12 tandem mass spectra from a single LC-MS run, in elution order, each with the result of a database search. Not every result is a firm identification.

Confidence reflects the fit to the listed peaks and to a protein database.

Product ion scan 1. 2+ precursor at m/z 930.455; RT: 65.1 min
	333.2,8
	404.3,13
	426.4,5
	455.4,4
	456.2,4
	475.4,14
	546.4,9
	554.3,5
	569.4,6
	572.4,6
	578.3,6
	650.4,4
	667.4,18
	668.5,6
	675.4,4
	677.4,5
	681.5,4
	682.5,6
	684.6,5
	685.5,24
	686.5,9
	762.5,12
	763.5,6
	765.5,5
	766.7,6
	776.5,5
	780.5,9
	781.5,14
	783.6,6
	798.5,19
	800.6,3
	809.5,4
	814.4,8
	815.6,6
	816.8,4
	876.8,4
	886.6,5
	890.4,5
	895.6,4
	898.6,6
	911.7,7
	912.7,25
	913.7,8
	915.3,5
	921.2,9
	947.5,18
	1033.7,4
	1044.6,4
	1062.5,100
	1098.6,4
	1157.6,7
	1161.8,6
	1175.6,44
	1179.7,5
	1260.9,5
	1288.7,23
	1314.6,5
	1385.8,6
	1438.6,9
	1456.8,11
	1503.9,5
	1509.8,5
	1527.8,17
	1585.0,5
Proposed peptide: EINSQLLN[Deamidated]GQSEAAAGKE (0.99)
Bond coverage: 13 of 17; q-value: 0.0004; Protein: Glutamate/serine transporter AimA (aimA, Q45577)
Ions assigned: 333.2: y3, 404.3: y4, 475.4: y5, 546.4: y6, 675.4: y7, 762.5: y8, 947.5: y10, 1062.5: y11, 1175.6: y12, 1288.7: y13, 1503.9: y15, 809.5: y16++, 572.4: b5, 685.5: b6, 798.5: b7, 1098.6: b10, 1314.6: b12, 1385.8: b13, 1456.8: b14, 1527.8: b15, 1585.0: b16, 1044.6: y11-H2O, 1157.6: y12-H2O, 426.4: b4-H2O, 554.3: b5-H2O, 667.4: b6-H2O, 780.5: b7-H2O, 781.5: b7-NH3, 895.6: b8-H2O, 1438.6: b14-H2O, 1509.8: b15-H2O, 686.5: b6 isotope, 763.5: y8 isotope

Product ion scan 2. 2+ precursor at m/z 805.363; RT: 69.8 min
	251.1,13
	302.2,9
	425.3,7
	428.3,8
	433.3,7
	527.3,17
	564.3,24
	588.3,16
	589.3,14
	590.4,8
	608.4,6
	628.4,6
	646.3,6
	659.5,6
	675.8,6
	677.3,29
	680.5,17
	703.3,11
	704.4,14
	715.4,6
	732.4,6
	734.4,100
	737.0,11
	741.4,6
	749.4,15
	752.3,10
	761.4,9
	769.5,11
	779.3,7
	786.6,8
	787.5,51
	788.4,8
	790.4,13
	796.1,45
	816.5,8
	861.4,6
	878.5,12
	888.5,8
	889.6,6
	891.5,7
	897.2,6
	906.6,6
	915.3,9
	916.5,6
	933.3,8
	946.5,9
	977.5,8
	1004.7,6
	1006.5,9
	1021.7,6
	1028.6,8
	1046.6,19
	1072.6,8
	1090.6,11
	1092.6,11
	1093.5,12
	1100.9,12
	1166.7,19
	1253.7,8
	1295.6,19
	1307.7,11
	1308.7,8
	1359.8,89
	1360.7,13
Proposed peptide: SNIEC[Carbamidomethyl]DTLIMD[Carbamidomethyl]NK (0.60) or SNIEC[Carbamidomethyl]DTLIM[Carbamidomethyl]DNK (0.15)
Ions assigned for the first candidate: 433.3: y3, 564.3: y4, 677.3: y5, 790.4: y6, 891.5: y7, 1006.5: y8, 1166.7: y9, 1295.6: y10, 933.3: b8, 1046.6: b9, 796.1: precursor-H2O++

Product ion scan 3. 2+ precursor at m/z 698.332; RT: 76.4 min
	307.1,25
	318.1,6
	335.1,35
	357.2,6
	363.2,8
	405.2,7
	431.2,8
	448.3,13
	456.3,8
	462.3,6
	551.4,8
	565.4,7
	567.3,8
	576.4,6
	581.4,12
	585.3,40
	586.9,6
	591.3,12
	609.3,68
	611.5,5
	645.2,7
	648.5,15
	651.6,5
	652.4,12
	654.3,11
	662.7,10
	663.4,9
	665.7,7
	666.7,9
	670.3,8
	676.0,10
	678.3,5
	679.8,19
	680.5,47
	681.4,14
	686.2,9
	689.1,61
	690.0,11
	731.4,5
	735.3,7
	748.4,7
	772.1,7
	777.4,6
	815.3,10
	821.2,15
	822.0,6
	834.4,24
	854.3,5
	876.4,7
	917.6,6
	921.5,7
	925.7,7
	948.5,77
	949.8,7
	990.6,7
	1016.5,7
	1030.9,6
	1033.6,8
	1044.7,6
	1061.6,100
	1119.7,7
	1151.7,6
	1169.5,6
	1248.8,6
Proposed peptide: [Carbamidomethyl]-NYINGEWVESK (0.30)
Ions assigned: 363.2: y3, 462.3: y4, 648.5: y5, 777.4: y6, 834.4: y7, 948.5: y8, 1061.6: y9, 335.1: b2, 448.3: b3, 748.4: b6, 1033.6: b8, 318.1: b2-NH3, 431.2: b3-NH3, 731.4: b6-NH3, 1016.5: b8-NH3, 307.1: a2, 591.3: a5, 689.1: precursor-H2O++

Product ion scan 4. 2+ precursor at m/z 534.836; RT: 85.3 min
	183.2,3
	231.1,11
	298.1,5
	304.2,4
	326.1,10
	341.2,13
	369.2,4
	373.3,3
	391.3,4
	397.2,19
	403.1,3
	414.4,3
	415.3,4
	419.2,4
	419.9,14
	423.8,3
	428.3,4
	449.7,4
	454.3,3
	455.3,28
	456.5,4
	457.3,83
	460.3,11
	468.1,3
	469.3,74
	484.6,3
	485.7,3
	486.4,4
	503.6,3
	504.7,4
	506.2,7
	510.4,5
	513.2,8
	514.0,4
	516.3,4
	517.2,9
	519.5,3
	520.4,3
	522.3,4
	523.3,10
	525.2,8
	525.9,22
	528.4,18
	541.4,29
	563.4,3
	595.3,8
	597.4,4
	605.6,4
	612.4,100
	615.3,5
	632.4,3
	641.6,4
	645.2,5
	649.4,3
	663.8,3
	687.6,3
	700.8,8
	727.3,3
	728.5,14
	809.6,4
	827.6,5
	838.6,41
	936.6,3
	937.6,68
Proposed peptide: KIVSLAPEVI (0.99)
Bond coverage: 7 of 9; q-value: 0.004; Protein: Large ribosomal subunit protein uL14 (rplN, P12875); Termini: one end was not made by the enzyme
Ions assigned: 231.1: y2, 457.3: y4, 528.4: y5, 728.5: y7, 827.6: y8, 341.2: b3, 428.3: b4, 541.4: b5, 612.4: b6, 838.6: b8, 419.9: b8++, 937.6: b9, 469.3: b9++, 809.6: y8-H2O, 523.3: b5-H2O, 595.3: b6-NH3, 525.9: precursor-H2O++

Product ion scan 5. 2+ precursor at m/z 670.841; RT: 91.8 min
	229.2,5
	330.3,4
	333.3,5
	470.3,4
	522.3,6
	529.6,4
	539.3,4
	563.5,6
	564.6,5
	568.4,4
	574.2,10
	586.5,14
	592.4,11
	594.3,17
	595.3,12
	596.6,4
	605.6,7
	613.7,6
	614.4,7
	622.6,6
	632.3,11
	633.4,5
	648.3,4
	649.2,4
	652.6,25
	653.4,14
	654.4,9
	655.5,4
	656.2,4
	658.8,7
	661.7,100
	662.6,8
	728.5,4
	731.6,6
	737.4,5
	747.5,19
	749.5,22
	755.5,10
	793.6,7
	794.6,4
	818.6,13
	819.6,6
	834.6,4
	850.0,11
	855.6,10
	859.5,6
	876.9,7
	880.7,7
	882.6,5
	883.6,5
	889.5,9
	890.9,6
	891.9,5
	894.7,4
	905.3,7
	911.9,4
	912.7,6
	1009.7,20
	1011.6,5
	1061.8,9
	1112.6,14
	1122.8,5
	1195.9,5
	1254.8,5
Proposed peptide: VTVEYYGAQTPL (0.99)
Bond coverage: 5 of 11; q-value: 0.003; Protein: Ribosome-recycling factor (frr, P81101); Termini: one end was not made by the enzyme
Ions assigned: 229.2: y2, 330.3: y3, 586.5: y6, 749.5: y7, 592.4: b5, 755.5: b6, 883.6: b8, 1011.6: b9, 1112.6: b10, 568.4: y6-H2O, 731.6: y7-H2O, 737.4: b6-H2O, 661.7: precursor-H2O++

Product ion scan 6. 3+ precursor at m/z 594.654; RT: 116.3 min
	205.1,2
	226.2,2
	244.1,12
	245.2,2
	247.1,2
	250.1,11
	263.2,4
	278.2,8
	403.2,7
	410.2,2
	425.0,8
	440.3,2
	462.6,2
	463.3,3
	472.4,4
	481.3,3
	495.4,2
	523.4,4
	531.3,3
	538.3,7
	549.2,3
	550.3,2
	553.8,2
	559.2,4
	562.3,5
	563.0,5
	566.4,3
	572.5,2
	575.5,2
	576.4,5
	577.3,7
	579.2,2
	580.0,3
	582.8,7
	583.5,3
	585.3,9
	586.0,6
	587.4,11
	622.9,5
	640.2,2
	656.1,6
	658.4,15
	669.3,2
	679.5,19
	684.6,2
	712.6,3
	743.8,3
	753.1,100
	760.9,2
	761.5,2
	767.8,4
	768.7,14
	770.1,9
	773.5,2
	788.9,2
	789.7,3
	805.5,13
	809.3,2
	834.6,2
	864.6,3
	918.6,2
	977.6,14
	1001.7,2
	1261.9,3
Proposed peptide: [Carbamidomethyl]-GYFIKPTIFADLDPK (0.85)
Bond coverage: 10 of 14; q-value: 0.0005; Protein: 1-pyrroline-5-carboxylate dehydrogenase 2 (putC, P94391)
Ions assigned: 244.1: y2, 472.4: y4, 587.4: y5, 658.4: y6, 805.5: y7, 403.2: y7++, 918.6: y8, 622.9: y11++, 679.5: y12++, 753.1: y13++, 278.2: b2, 538.3: b4, 864.6: b7, 977.6: b8, 563.0: b9++, 656.1: b11++, 712.6: b12++, 770.1: b13++, 226.2: y2-H2O, 250.1: a2

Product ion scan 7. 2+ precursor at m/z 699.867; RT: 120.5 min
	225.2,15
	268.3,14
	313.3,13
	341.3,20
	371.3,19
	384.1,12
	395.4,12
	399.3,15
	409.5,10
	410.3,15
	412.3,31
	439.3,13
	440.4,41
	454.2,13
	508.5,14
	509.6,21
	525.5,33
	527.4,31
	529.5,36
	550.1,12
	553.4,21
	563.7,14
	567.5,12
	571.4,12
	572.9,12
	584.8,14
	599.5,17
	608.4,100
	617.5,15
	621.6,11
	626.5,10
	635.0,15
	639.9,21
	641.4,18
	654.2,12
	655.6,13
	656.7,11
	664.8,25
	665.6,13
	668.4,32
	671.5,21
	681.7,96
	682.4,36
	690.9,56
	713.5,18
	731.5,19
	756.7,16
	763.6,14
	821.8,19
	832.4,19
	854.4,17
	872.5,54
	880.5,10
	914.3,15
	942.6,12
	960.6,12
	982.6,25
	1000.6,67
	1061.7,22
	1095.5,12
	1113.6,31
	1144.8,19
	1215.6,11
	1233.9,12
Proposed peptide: VSVIGAGFTGATTAF (0.99)
Bond coverage: 8 of 14; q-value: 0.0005; Protein: Malate dehydrogenase (mdh, P49814); Termini: one end was not made by the enzyme
Ions assigned: 439.3: y4, 567.5: y6, 668.4: y7, 872.5: y9, 1000.6: y11, 1113.6: y12, 399.3: b4, 527.4: b6, 731.5: b8, 832.4: b9, 960.6: b11, 1061.7: b12, 1233.9: b14, 982.6: y11-H2O, 268.3: b3-H2O, 713.5: b8-H2O, 942.6: b11-H2O, 1215.6: b14-H2O, 371.3: a4, 690.9: precursor-H2O++

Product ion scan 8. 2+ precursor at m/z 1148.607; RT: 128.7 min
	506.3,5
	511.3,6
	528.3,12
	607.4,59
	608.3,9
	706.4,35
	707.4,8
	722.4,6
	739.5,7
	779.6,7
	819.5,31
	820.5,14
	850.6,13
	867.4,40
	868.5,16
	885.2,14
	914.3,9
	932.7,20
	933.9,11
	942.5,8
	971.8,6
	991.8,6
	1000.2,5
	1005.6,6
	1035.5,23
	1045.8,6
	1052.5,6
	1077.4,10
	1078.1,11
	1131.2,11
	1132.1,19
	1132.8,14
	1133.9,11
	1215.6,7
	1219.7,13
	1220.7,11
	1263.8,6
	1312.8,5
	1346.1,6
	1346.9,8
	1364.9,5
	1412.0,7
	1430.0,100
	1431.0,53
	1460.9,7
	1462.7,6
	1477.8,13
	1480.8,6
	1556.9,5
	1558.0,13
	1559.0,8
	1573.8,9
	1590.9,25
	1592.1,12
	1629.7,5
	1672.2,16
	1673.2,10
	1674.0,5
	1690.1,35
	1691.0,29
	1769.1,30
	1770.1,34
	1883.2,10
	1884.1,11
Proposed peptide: [Carbamidomethyl]-AVADNPNQPLSSLLLVTETEK (0.50) or AVAD[Carbamidomethyl]NPNQPLSSLLLVTETEK (0.05)
Ions assigned for the first candidate: 506.3: y4, 607.4: y5, 706.4: y6, 819.5: y7, 932.7: y8, 1045.8: y9, 1132.8: y10, 1219.7: y11, 1430.0: y13, 1558.0: y14, 779.6: y14++, 1769.1: y16, 885.2: y16++, 1883.2: y17, 1035.5: y19++, 528.3: b5, 739.5: b7, 867.4: b8, 1077.4: b10, 1364.9: b13, 1477.8: b14, 1590.9: b15, 1690.1: b16, 1412.0: y13-H2O, 511.3: b5-NH3, 722.4: b7-NH3, 850.6: b8-NH3, 1346.9: b13-H2O, 1460.9: b14-NH3, 1573.8: b15-NH3, 1672.2: y15 or b16-H2O, 707.4: y6 isotope, 820.5: y7 isotope, 868.5: b8 isotope, 1133.9: y10 isotope, 1220.7: y11 isotope, 1431.0: y13 isotope, 1559.0: y14 isotope, 1691.0: b16 isotope, 1770.1: y16 isotope, 1884.1: y17 isotope

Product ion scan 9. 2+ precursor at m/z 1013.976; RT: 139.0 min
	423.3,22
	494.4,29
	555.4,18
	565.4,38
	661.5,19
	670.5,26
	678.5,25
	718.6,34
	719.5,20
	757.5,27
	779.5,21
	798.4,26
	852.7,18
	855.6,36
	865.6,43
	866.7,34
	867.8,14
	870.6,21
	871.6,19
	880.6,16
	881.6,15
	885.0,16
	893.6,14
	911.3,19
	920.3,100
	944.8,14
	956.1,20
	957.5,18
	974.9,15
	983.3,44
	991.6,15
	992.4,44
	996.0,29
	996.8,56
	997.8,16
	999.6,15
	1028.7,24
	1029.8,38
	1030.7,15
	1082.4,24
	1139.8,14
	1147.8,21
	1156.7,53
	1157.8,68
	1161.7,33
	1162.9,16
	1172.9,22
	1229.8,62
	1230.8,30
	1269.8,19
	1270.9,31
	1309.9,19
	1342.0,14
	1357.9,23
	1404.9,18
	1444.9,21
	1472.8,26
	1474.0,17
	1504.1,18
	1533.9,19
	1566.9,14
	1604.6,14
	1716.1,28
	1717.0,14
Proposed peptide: [Delta:H(2)C(2)]-VWNEDQGYETTLAAFEK (0.85)
Bond coverage: 10 of 16; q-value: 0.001; Protein: Glyoxal reductase (yvgN, O32210)
Ions assigned: 423.3: y3, 494.4: y4, 565.4: y5, 678.5: y6, 779.5: y7, 880.6: y8, 1172.9: y10, 1229.8: y11, 1357.9: y12, 1472.8: y13, 555.4: b4, 670.5: b5, 798.4: b6, 855.6: b7, 1533.9: b13, 661.5: y6-NH3, 1230.8: y11 isotope, 1474.0: y13 isotope

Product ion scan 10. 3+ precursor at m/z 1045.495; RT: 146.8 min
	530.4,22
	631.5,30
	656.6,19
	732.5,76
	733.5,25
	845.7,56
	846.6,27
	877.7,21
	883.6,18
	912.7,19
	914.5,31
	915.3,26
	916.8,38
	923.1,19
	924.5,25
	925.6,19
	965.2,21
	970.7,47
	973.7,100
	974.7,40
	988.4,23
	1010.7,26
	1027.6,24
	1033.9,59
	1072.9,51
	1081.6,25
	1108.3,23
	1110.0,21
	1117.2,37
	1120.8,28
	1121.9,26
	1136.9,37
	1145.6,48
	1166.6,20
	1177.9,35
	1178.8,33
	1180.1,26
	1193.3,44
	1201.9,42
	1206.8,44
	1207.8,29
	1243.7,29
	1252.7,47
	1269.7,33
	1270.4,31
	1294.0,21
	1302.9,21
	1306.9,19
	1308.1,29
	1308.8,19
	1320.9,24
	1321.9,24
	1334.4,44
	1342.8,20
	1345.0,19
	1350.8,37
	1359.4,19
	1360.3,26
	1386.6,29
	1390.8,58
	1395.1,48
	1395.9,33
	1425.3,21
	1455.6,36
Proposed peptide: GLDYYNHTAFEIMSN[Deamidated]AEGFGAITTLAGGGR (0.45) or GLDYYN[Deamidated]HTAFEIMSNAEGFGAITTLAGGGR (0.30)
Ions assigned for the first candidate: 530.4: y6, 631.5: y7, 732.5: y8, 845.7: y9, 916.8: y10, 973.7: y11, 1120.8: y12, 1177.9: y13, 1306.9: y14, 912.7: y19++, 1136.9: y23++, 1425.3: y27++, 656.6: b11++, 1081.6: b19++, 1110.0: b20++, 1145.6: b21++, 1252.7: b23++, 1395.1: b26++, 970.7: b17-H2O++, 1243.7: b23-H2O++, 733.5: y8 isotope, 846.6: y9 isotope, 974.7: y11 isotope

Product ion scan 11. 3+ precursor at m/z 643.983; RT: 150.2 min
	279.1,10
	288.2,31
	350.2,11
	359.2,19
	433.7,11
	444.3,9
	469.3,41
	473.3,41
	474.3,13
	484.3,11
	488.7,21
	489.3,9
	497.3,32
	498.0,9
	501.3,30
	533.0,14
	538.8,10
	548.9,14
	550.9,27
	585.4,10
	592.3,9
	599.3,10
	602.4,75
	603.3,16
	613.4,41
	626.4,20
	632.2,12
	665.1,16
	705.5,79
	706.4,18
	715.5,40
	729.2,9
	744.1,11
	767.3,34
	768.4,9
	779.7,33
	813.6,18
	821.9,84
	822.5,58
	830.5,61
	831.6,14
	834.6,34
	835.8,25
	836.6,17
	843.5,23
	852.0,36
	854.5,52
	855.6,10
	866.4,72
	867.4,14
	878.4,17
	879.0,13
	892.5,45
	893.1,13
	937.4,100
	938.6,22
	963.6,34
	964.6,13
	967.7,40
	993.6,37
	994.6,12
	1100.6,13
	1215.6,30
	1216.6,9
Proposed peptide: [Carbamidomethyl]-AVNFYDVAYDLENALR (0.60)
Ions assigned: 288.2: y2, 359.2: y3, 473.3: y4, 602.4: y5, 715.5: y6, 830.5: y7, 993.6: y8, 497.3: y8++, 533.0: y9++, 852.0: y14++, 489.3: b4, 767.3: b6, 866.4: b7, 937.4: b8, 469.3: b8++, 1100.6: b9, 550.9: b9++, 1215.6: b10, 665.1: b11++, 729.2: b12++, 821.9: b14++, 878.4: b15++, 585.4: y5-NH3, 599.3: b10-H2O++, 474.3: y4 isotope, 603.3: y5 isotope, 768.4: b6 isotope, 831.6: y7 isotope, 867.4: b7 isotope, 938.6: b8 isotope, 994.6: y8 isotope, 1216.6: b10 isotope

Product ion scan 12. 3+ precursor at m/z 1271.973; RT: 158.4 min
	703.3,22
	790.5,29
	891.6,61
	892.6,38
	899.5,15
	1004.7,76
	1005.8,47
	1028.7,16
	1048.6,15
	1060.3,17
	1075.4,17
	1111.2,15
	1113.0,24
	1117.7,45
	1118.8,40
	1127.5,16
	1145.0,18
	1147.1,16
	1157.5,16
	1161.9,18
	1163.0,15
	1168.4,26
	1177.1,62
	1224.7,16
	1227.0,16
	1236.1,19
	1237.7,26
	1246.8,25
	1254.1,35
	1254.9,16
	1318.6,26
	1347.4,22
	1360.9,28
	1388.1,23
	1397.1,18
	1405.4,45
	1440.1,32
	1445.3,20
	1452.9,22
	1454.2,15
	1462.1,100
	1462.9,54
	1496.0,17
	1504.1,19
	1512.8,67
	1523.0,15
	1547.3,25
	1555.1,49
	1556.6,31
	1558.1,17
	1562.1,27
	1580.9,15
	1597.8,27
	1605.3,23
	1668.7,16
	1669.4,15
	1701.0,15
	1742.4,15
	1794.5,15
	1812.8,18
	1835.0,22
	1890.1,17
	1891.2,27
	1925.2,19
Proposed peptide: DSQM[Oxidation]EVNDLLQLVAHTISN[Deamidated]QVTNEIITSTGGDLLK (0.40) or DSQM[Oxidation]EVNDLLQLVAHTISNQVTN[Deamidated]EIITSTGGDLLK (0.35) or DSQM[Oxidation]EVNDLLQLVAHTISNQ[Deamidated]VTNEIITSTGGDLLK (0.10) or DSQM[Oxidation]EVNDLLQ[Deamidated]LVAHTISNQVTNEIITSTGGDLLK (0.10)
Protein: Uncharacterized protein YmcA (ymcA, O31779)
Ions assigned for the first candidate: 790.5: y8, 891.6: y9, 1004.7: y10, 1117.7: y11, 1246.8: y12, 1360.9: y13, 1891.2: y18, 1157.5: y22++, 1440.1: y27++, 1555.1: y29++, 1048.6: b9, 1127.5: b20++, 1177.1: b21++, 1512.8: b27++, 1556.6: b28++, 1168.4: b21-H2O++, 1504.1: b27-H2O++, 1462.1: y14 or b26++, 892.6: y9 isotope, 1005.8: y10 isotope, 1118.8: y11 isotope

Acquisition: Source organism: Bacillus subtilis subsp. subtilis str. 168. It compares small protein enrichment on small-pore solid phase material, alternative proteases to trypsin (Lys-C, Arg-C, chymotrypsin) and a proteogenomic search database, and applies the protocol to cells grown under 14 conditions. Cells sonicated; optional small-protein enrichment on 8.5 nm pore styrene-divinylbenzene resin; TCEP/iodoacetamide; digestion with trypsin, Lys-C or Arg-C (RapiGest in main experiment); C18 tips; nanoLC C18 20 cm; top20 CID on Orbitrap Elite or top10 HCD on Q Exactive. Conditions of this sample: strain: 168 trp+; material: cells; extract: trypsin digest; method: LTQ Orbitrap Elite, CID. Proteins were cut into peptides with trypsin. Fragmented using CID. Fragments were measured at unit resolution, so match them within 0.5 m/z.